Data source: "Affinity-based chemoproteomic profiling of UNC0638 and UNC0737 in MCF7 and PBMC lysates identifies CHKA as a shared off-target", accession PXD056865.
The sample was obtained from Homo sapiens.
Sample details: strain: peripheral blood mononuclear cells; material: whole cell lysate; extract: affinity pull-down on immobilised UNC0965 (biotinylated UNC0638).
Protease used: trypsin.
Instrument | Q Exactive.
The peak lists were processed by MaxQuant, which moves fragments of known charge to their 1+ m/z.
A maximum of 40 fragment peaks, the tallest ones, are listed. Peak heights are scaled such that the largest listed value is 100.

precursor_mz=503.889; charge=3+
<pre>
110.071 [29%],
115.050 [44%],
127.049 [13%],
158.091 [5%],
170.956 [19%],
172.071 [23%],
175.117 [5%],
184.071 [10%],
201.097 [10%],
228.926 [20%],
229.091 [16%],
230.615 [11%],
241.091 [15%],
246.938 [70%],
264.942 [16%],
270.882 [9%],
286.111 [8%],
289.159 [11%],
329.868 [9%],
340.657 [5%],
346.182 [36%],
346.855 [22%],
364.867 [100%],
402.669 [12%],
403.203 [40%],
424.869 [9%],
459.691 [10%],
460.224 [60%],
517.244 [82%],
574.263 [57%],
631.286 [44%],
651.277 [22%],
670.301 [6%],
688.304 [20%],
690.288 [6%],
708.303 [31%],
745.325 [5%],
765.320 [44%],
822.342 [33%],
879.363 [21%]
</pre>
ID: PTHSGGGGGGGGGGGGGGGGR - 99%
Calculated mass: 1508.6465 Da | Explained intensity: 66% | Cleavages seen: 12 of 20 | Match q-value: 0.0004 | From protein: Transformer-2 protein homolog alpha (TRA2A, Q13595) | Location: 212-232 | Taxon: Homo sapiens | Residues the ladder does not order: P1-G8
Peak assignments: {"110.071": "immonium H", "115.050": "internal-GG", "158.091": "y1-NH3", "172.071": "internal-GGG", "175.117": "y1", "229.091": "internal-GGGG", "230.615": "y6 2+", "289.159": "y3", "346.182": "y4", "402.669": "b11-H2O 2+", "403.203": "y5", "459.691": "b13-H2O 2+", "460.224": "y6", "517.244": "y7", "574.263": "y8", "631.286": "y9", "651.277": "b8", "688.304": "y10", "690.288": "b9-H2O", "708.303": "b9", "745.325": "y11", "765.320": "b10", "822.342": "b11", "879.363": "b12"}